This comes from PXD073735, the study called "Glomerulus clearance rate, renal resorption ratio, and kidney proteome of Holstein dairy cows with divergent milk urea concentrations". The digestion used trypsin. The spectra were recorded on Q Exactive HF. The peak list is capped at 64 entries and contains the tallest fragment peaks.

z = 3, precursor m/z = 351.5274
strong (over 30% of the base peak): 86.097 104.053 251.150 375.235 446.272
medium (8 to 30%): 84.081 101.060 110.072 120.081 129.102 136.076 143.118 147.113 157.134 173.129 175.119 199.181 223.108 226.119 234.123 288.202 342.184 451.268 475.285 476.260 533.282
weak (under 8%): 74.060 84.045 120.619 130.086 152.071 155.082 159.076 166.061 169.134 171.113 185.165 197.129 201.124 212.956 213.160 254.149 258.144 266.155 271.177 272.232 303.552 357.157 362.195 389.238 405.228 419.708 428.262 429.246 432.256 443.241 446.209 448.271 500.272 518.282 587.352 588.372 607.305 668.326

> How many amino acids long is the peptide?
Its length is 10 residues.

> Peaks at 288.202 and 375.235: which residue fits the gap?
A residue mass of 87.032, that of serine (S), matches the observed gap of 87.033.

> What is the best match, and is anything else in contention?
* LHPGAMASIR - 0.99

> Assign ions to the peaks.
175.119 y1 | 288.202 y2 | 375.235 y3 | 446.272 y4 | 251.150 b2 | 405.228 b4 | 476.260 b5 | 607.305 b6 | 271.177 y2-17 | 428.262 y4-18 | 429.246 y4-17 | 155.082 internal-PG | 159.076 internal-AS | 173.129 internal-SI-28 | 201.124 internal-SI | 226.119 internal-PGA | 357.157 internal-PGAM | 86.097 imm(L/I) | 104.053 imm(M) | 110.072 imm(H)

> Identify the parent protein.
All-trans-retinol 13,14-reductase (RETSAT, E1BDK9), residues 543 to 552.

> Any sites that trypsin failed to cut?
It has none.

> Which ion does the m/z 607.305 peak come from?
m/z 607.305 = b6; the first 6 residues (LHPGAM), charge 1+.

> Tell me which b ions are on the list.
b2, b4, b5 and b6.